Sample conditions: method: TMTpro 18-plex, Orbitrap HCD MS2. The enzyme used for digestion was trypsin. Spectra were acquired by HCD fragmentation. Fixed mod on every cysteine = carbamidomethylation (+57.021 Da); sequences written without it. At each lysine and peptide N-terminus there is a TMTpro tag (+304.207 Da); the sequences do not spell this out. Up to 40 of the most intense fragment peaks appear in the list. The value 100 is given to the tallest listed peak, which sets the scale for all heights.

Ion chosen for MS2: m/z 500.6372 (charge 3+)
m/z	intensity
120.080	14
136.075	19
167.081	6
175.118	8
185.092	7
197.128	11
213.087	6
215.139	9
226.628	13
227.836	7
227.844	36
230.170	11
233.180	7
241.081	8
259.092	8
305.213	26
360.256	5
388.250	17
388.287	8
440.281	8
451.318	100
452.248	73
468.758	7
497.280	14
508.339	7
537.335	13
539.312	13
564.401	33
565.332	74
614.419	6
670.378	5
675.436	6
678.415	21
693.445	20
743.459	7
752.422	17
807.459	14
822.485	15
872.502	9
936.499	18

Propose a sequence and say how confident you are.
M(+15.99)LLEEIK, 99%

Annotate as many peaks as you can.
451.318 y1 +K, 564.401 y2 +I, 693.445 y3 +E, 822.485 y4 +E, 452.248 b1 +M(+15.99), 565.332 b2 +L, 678.415 b3 +L, 807.459 b4 +E, 936.499 b5 +E, 675.436 y3-H2O, 614.419 b3-CH4SO, 743.459 b4-CH4SO, 872.502 b5-CH4SO, 537.335 a2, 241.081 internal EE-H2O, 259.092 internal EE, 305.213 cleaved tag

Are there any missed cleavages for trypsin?
Missed cleavages: none.